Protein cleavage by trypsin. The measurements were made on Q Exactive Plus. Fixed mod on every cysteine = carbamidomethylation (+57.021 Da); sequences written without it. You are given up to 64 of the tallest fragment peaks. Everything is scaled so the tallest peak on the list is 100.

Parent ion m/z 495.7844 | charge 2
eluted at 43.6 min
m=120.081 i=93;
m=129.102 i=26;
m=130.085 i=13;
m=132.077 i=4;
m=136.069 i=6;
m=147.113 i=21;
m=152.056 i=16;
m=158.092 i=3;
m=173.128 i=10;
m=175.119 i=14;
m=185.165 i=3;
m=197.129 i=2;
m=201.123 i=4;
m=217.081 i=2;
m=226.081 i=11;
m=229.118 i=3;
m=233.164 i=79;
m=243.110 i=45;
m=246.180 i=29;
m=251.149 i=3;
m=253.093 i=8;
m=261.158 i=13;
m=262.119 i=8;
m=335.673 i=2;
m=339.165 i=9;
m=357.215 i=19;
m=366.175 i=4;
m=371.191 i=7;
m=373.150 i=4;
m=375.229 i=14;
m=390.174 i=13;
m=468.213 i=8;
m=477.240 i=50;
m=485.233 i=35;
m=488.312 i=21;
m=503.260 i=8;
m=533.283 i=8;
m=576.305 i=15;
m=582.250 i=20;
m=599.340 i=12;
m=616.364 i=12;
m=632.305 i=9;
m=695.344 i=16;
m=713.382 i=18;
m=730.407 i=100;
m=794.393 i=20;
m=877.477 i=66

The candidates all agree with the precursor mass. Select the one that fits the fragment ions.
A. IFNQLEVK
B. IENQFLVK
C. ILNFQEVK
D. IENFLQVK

A.

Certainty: 99%
Peak annotations:
- y1, 147.113
- y2, 246.180
- y4, 488.312
- y5, 616.364
- y6, 730.407
- y7, 877.477
- b2, 261.158
- b4, 503.260
- y1-H2O, 129.102
- y1-NH3, 130.085
- y3-H2O, 357.215
- y5-NH3, 599.340
- y6-NH3, 713.382
- a2, 233.164
- internal EV-CO, 201.123
- internal EV, 229.118
- internal NQ, 243.110
- internal FN, 262.119
- internal QLE, 371.191
- internal FNQ, 390.174
- internal NQLE, 485.233
- Imm-F, 120.081